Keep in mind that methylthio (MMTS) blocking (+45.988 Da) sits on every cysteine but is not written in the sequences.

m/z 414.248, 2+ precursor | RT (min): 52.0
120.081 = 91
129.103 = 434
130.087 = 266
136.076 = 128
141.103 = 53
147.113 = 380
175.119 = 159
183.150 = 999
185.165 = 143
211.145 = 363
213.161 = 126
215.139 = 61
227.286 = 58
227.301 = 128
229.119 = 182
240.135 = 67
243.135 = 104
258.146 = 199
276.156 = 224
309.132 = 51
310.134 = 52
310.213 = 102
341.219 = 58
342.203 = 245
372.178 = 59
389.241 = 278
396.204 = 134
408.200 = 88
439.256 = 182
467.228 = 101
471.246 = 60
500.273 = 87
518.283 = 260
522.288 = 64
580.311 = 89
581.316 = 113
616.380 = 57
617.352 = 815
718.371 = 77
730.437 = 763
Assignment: PLVELEK (0.99)
Mods: none; Chemical formula: C38H66N8O12; Monoisotopic mass: 826.4800 Da; Intensity explained: 80%; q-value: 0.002; Stretches of unproven order: none
Ion assignments: 147.113 = y1; 276.156 = y2; 389.241 = y3; 518.283 = y4; 617.352 = y5; 730.437 = y6; 211.145 = b2; 310.213 = b3; 439.256 = b4; 129.103 = y1-H2O; 130.087 = y1-NH3; 258.146 = y2-H2O; 500.273 = y4-H2O; 183.150 = a2; 185.165 = internal LV-CO; 213.161 = internal LV; 215.139 = internal EL-CO; 229.119 = internal VE; 243.135 = internal EL; 342.203 = internal LVE; 372.178 = internal ELE; 471.246 = internal VELE

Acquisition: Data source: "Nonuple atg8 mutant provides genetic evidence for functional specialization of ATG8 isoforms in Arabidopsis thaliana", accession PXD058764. The sample was obtained from Arabidopsis thaliana. The sample: strain: Col-0; material: seedlings, 7-day-old; extract: streptavidin pull-down of biotinylated proteins, on-bead trypsin digest. Proteins were subjected to digestion with trypsin. Tandem mass spectra were obtained on Orbitrap Exploris 480 by means of HCD fragmentation.